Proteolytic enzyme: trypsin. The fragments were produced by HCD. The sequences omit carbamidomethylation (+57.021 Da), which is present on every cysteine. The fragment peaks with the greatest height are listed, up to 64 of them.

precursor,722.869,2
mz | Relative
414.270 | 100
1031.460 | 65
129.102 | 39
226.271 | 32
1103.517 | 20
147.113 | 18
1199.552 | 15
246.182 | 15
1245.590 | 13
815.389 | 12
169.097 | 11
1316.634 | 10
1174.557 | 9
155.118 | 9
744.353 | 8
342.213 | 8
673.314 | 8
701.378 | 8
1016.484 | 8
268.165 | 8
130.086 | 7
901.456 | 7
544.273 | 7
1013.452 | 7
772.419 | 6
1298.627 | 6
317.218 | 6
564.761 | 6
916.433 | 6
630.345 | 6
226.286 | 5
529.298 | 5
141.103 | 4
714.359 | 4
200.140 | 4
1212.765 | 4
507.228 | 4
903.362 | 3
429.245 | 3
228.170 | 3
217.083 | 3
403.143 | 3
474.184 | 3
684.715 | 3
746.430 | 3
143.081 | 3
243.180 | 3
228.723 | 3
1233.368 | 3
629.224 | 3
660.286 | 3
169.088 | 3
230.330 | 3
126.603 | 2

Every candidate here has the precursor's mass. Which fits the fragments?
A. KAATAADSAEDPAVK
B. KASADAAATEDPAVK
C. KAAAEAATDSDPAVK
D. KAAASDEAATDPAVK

The answer is D. The counts of b and y ions that match are 14 for A, 15 for B, 16 for C and 26 for D.

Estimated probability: 0.99
Peak labels:
129.102	y1-H2O
130.086	y1-NH3
141.103	PA-CO internal
143.081	AA internal
147.113	y1
169.097	PA internal
200.140	b2
217.083	TD internal
228.170	y2-H2O
243.180	a3
246.182	y2
268.165	PAV internal
317.218	y3
342.213	b4
403.143	ASDE internal
414.270	y4
429.245	b5
507.228	b11-H2O++
529.298	y5
544.273	b6
564.761	b12++
630.345	y6
673.314	b7
701.378	y7
714.359	p-NH3++
744.353	b8
772.419	y8
815.389	b9
901.456	y9
916.433	b10
1013.452	b11-H2O
1016.484	y10
1031.460	b11
1103.517	y11
1174.557	y12
1199.552	b13
1245.590	y13
1298.627	b14
1316.634	y14